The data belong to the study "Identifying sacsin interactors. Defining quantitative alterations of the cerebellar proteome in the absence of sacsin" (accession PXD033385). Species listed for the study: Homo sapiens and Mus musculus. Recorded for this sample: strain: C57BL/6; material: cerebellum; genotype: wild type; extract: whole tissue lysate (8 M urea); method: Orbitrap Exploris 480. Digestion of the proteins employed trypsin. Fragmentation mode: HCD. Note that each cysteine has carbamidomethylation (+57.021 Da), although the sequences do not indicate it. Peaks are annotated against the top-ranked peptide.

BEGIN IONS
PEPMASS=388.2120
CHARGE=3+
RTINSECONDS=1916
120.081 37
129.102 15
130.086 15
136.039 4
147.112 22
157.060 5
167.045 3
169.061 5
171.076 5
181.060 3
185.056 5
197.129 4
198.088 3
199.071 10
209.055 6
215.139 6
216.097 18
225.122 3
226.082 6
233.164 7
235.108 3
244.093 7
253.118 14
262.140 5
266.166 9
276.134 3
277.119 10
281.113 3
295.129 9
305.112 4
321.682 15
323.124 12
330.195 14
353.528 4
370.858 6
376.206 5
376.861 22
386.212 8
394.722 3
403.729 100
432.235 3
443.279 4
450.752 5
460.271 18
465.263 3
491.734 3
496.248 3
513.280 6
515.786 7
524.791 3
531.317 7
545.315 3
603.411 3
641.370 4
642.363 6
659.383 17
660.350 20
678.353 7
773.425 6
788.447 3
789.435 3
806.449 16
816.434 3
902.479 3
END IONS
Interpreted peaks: y6++ 403.73, imm(F) 120.08, y1+ 147.11, a2+ 216.10, y7++ 460.27, y5+ 659.38, y6+ 806.45, y1-H2O+ 129.10, y5-NH3++ 321.68, y1-NH3+ 130.09, y5++ 330.20, y4++ 266.17, b2+ 244.09, y8-H2O++ 515.79, y5-NH3+ 642.36, int. QRLD 513.28, b2-H2O+ 226.08, y2+ 262.14, y5-H2O+ 641.37, y8++ 524.79, y6-H2O+ 788.45, int. FQR 432.24, y6-H2O++ 394.72, int. LFQR 545.32, int. FQ 276.13
Suggested sequence: NELFQRLDK
Estimated probability: 99%
Could also be: none close
Modifications: none
Formula: C51H83N15O16
Monoisotopic mass: 1161.6142 Da
Precursor error: -0.0 ppm
Share of listed intensity explained: 60%
Taxon: Mus musculus
Order taken from the database: R6-L7